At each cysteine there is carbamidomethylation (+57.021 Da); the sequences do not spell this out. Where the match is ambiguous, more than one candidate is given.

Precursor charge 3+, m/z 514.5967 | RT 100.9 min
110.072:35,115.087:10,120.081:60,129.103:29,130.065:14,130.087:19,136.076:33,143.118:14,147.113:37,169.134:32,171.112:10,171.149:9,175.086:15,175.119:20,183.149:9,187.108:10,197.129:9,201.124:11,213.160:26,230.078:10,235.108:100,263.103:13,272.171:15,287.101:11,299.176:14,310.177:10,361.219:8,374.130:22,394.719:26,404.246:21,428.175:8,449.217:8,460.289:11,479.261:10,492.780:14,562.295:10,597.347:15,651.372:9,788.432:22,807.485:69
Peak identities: 175.119 (y1); 361.219 (y3); 460.289 (y4); 597.347 (y5); 299.176 (y5++); 807.485 (y7); 404.246 (y7++); 263.103 (b2); 235.108 (a2); 169.134 (internal-VP-CO); 187.108 (internal-VS); 197.129 (internal-VP); 230.078 (internal-ND); 287.101 (internal-GND); 374.130 (internal-SGND); 110.072 (imm(H)); 120.081 (imm(F))
Peptide call: DFSGNDVPLHVSVR
Estimated confidence: fairly confident, 90%
Chemical formula: C67H104N20O22; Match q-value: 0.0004; Precursor neutral mass: 1540.768 Da; Cleavage: one end was not made by the enzyme

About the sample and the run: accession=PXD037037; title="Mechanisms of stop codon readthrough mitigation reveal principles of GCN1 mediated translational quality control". The study's record names Caenorhabditis elegans and Homo sapiens. Cleaved with trypsin. The peptide ions were fragmented by HCD; the mass spectrometer was Q Exactive HF.